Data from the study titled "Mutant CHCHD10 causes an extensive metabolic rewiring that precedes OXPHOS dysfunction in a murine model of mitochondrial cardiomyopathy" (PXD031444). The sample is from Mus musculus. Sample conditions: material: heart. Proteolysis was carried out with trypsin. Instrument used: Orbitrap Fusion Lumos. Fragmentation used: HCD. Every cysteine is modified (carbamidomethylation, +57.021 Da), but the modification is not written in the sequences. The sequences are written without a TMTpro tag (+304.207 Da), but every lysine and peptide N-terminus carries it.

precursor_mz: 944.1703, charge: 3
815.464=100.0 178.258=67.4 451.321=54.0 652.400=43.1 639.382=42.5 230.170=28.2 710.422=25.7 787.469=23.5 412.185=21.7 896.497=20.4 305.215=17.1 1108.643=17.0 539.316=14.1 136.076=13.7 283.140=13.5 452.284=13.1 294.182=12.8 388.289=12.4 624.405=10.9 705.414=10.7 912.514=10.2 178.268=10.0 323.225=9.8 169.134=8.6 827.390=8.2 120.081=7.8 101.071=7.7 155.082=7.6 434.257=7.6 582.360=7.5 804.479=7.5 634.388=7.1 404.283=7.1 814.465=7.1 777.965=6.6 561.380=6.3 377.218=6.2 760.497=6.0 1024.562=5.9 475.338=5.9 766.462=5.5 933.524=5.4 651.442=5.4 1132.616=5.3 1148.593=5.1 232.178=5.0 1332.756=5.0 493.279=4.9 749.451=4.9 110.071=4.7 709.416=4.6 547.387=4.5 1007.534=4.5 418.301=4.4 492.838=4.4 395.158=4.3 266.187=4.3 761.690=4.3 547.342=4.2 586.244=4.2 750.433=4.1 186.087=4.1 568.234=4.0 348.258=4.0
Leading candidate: FSLYPPVPGQESSLQWAGMK
Probability correct: 90%
Mods: only the fixed ones; Elemental formula: C119[13C]14H202N26[15N]4O35S; Bonds covered: 12 of 19; From protein: Small ribosomal subunit protein uS11m (Mrps11, Q9DCA2); Position in protein: 57-76; Species: Mus musculus; Precursor neutral mass: 2829.489 Da; Order taken from the database: P6-V7, P8-L14
Explained peaks: 101.071 = immonium Q | 120.081 = immonium F | 136.076 = immonium Y | 155.082 = internal PG | 186.087 = internal GQ | 283.140 = internal PGQ | 294.182 = internal PPV | 305.215 = whole tag | 412.185 = internal PGQE | 451.321 = y_1 | 452.284 = b_1 | 539.316 = b_2 | 582.360 = y_2 | 586.244 = internal PGQESS | 624.405 = a_3 | 634.388 = b_3-H2O | 639.382 = y_3 | 652.400 = b_3 | 710.422 = y_4 | 787.469 = a_4 | 815.464 = b_4 | 896.497 = y_5 | 912.514 = b_5 | 1007.534 = y_6-NH3 | 1024.562 = y_6 | 1108.643 = b_7